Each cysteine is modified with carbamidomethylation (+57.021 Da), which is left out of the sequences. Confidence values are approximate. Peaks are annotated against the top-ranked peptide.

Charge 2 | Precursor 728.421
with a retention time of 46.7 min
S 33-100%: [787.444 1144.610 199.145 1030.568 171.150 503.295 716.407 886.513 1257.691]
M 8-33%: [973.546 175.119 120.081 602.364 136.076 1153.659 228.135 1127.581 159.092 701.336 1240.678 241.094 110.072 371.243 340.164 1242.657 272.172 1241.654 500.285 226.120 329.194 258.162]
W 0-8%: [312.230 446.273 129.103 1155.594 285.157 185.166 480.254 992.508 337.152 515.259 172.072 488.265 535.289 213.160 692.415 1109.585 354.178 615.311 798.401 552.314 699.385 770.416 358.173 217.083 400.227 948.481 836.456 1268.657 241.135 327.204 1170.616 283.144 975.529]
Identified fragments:
mz,ion
175.12,y1 +R
446.27,y4 +GTL
503.30,y5 +G
602.36,y6 +V
716.41,y7 +N
787.44,y8 +A
886.51,y9 +V
973.55,y10 +S
1030.57,y11 +G
1144.61,y12 +N
1257.69,y13 +I
199.15,b2 +VV
312.23,b3 +I
371.24,y3-H2O
699.39,y7-NH3
770.42,y8-NH3
1127.58,y12-NH3
1240.68,y13-NH3
552.31,b6-H2O
171.15,a2
172.07,internal NG
185.17,internal VI-CO
213.16,internal VI
228.14,internal IN
285.16,internal ING
327.20,internal VIN
358.17,internal NGSV
Suggested sequence: VVINGSVANVGGTLR
Reliability: near certain, 99%
Runners-up: none
Calculated mass: 1454.8205 Da | Bond coverage: 11 of 14 | From protein: Acyl-coenzyme A thioesterase 1 (ACOT1, Q86TX2) | Order not shown by the fragments: G12-L14

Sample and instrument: Species: Homo sapiens. Which fragmentation method? HCD.